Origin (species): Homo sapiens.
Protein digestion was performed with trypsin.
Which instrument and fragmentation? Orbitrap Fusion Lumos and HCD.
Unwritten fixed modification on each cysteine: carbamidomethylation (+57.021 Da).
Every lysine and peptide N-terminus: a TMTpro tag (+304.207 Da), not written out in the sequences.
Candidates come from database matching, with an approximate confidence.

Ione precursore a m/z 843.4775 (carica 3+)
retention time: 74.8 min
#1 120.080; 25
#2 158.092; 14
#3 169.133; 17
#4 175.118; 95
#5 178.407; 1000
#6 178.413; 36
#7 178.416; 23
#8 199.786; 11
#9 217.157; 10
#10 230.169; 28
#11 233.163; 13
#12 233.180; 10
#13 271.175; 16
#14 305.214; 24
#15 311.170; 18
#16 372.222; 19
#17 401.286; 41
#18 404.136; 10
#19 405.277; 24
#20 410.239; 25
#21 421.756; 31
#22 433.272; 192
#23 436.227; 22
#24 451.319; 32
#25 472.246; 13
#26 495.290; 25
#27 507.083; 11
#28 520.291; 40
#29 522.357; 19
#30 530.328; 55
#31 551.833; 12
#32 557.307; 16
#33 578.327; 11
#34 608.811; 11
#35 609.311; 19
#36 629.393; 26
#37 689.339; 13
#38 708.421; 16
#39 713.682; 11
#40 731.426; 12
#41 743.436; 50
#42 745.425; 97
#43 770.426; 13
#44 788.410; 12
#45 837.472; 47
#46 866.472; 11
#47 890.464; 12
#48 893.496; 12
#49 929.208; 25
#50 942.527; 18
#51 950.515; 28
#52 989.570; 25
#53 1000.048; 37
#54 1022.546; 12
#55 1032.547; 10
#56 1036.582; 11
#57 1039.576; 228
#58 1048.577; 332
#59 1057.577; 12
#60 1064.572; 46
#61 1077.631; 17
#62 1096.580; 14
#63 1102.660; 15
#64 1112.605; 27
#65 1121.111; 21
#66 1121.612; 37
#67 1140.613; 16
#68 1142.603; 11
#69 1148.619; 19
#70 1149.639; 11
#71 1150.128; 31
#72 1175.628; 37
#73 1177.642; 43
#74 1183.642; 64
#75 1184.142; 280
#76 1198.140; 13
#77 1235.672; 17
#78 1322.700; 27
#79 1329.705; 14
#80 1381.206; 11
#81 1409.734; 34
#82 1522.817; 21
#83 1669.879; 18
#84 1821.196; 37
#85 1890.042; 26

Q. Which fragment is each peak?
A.
175.118 → y1
401.286 → y3
942.527 → y8
1039.576 → y9
520.291 → y9++
770.426 → y14++
893.496 → y16++
950.515 → y17++
1048.577 → y19++
433.272 → b1
530.328 → b2
629.393 → b3
743.436 → b4
989.570 → b6
1102.660 → b7
745.425 → b11++
1000.048 → b16++
1064.572 → b17++
1121.111 → b18++
158.092 → y1-NH3
271.175 → y2-NH3
1022.546 → y9-NH3
1235.672 → y11-NH3
1322.700 → y12-NH3
1409.734 → y13-NH3
1522.817 → y14-NH3
1669.879 → y15-NH3
1112.605 → b18-NH3++
405.277 → a1
837.472 → precursor-H2O+++
311.170 → internal PVN
410.239 → internal PVNV
557.307 → internal PVNVF
120.080 → imm(F)
305.214 → whole tag
1121.612 → b18++ isotope

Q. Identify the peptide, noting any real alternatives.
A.
1. QPVNVFLSSGRPPSVEELLR 99%

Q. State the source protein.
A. NHS-like protein 2 (NHSL2, Q5HYW2), residues 115 to 134.

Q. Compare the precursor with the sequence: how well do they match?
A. The calculated m/z comes out at 843.4767, for an error of +0.9 ppm.

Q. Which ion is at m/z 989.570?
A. Assignment for m/z 989.570: b6, i.e. the first 6 residues (QPVNVF), charge 1+.